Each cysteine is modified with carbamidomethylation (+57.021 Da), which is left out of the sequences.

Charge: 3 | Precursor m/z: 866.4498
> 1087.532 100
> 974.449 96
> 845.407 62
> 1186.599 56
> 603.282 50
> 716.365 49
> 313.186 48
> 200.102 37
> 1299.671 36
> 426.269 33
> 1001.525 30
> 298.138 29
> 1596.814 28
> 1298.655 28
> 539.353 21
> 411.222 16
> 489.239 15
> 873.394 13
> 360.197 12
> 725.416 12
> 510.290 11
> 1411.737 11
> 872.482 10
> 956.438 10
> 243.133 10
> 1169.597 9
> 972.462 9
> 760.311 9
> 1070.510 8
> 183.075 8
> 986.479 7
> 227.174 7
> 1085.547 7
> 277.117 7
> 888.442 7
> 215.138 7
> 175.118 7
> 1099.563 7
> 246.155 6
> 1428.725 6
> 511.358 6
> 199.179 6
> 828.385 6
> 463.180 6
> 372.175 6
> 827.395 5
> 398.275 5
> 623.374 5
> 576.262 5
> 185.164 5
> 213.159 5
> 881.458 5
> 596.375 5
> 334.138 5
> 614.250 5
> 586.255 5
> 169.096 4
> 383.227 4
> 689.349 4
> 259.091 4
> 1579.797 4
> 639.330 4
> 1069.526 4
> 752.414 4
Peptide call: AQILLGEFEPAEIVLEELNENAR [99%]
Mods: none
Precursor mass error: -4.2 ppm
Explained intensity: 87%
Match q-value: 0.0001
Annotated peaks: 175.118 is y1 | 246.155 is y2 | 360.197 is y3 | 489.239 is y4 | 603.282 is y5 | 716.365 is y6 | 845.407 is y7 | 974.449 is y8 | 1087.532 is y9 | 1186.599 is y10 | 1428.725 is y12 | 1596.814 is y14 | 200.102 is b2 | 313.186 is b3 | 426.269 is b4 | 539.353 is b5 | 596.375 is b6 | 725.416 is b7 | 872.482 is b8 | 1001.525 is b9 | 1298.655 is b12 | 1411.737 is b13 | 586.255 is y5-17 | 827.395 is y7-18 | 828.385 is y7-17 | 956.438 is y8-18 | 1069.526 is y9-18 | 1070.510 is y9-17 | 1579.797 is y14-17 | 183.075 is b2-17 | 398.275 is a4 | 511.358 is a5 | 169.096 is internal PA | 185.164 is internal IV-28 | 199.179 is internal IL-28 | 213.159 is internal IV | 215.138 is internal EI-28 | 227.174 is internal IL | 243.133 is internal EI | 259.091 is internal EE | 277.117 is internal EF | 298.138 is internal EPA | 334.138 is internal GEF | 372.175 is internal LEE | 411.222 is internal PAEI | 463.180 is internal GEFE | 510.290 is internal PAEIV | 623.374 is internal PAEIVL

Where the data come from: Proteins were digested with trypsin. The mass spectrometer used was Orbitrap Fusion Lumos, with HCD as the fragmentation method.